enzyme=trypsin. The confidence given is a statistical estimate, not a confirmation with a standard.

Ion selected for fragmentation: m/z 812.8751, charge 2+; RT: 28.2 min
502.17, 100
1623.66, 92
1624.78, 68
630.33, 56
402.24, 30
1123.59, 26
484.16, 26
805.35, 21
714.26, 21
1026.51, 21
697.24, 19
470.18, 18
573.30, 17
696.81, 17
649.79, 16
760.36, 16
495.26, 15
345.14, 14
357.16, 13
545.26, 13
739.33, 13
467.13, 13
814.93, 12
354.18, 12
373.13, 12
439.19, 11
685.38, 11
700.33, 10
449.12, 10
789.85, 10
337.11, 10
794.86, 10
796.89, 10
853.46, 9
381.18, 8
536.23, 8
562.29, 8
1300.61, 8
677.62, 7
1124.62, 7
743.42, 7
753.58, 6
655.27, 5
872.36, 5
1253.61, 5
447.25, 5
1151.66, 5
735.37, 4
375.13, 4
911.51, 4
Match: EDQEPDPALGNGGLGR
Match confidence: 0.90
Modifications: none
Formula: C66H105N21O27
Calculated mass: 1623.7489 Da
Bonds covered: 8 of 15
Cleavage: one end was not made by the enzyme
Peak identities: 502.17: b4 | 630.33: y7 | 402.24: y4 | 1123.59: y12 | 484.16: b4-H2O | 714.26: b6 | 1026.51: y11 | 697.24: b6-NH3 | 470.18: int(DQEP) | 573.30: y6 | 345.14: a3 | 373.13: b3 | 381.18: int(PDPA) | 562.29: y12++ | 743.42: y8 | 911.51: y10